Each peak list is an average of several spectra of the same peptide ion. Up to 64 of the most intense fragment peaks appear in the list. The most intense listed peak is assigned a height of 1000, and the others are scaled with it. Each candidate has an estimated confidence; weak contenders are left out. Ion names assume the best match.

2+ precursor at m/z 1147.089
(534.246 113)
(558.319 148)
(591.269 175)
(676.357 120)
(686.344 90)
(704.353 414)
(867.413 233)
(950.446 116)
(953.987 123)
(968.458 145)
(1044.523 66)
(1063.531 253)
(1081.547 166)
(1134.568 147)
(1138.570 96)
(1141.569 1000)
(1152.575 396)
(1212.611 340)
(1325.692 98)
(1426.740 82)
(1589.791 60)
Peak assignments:
y9	1044.52
y10	1141.57
y11	1212.61
y12	1325.69
y13	1426.74
y14	1589.79
y17++	953.99
b5	534.25
b6	591.27
b7	704.35
b8	867.41
b9	968.46
b10	1081.55
b11	1152.58
b7-H2O	686.34
b9-H2O	950.45
b10-H2O	1063.53
b11-H2O	1134.57
a7	676.36
parent-NH3++	1138.57
Sequence: DTGIFGIYTIAPPDTLQDLSR, probability 0.90
Modifications: none
Calculated monoisotopic mass: 2292.1638 Da
Explained intensity: 97%
Bonds covered: 9 of 20

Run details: Source species: Zea mays. Which fragmentation method? CID.